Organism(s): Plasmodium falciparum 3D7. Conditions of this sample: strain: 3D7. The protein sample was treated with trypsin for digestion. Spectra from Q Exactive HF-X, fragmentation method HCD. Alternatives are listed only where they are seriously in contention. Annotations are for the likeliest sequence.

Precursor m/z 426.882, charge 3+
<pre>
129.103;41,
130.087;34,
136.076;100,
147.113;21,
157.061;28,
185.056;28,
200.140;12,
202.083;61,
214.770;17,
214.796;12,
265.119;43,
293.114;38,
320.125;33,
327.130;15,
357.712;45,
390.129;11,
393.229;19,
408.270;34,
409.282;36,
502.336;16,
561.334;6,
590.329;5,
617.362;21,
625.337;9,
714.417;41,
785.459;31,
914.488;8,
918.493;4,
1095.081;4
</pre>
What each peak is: [(129.10, "y1-H2O"), (130.09, "y1-NH3"), (136.08, "imm(Y)"), (147.11, "y1"), (185.06, "b2-NH3"), (202.08, "b2"), (265.12, "internal YE-CO"), (293.11, "internal YE"), (327.13, "internal PDN"), (357.71, "y6^2"), (393.23, "y7^2"), (502.34, "y4"), (617.36, "y5"), (714.42, "y6"), (785.46, "y7"), (914.49, "y8")]
Best candidate: SNYEAPDNIKK
Conf.: 0.99
PTMs: none; Elemental formula: C55H87N15O20; Calculated mass: 1277.6252 Da; Bond coverage: 7 of 10; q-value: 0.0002; From protein: Mitochondrial acidic protein MAM33, putative (PF3D7_1434800, Q8ILB6); Location: 82-92; Order not shown by the fragments: S1-N2, N8-K10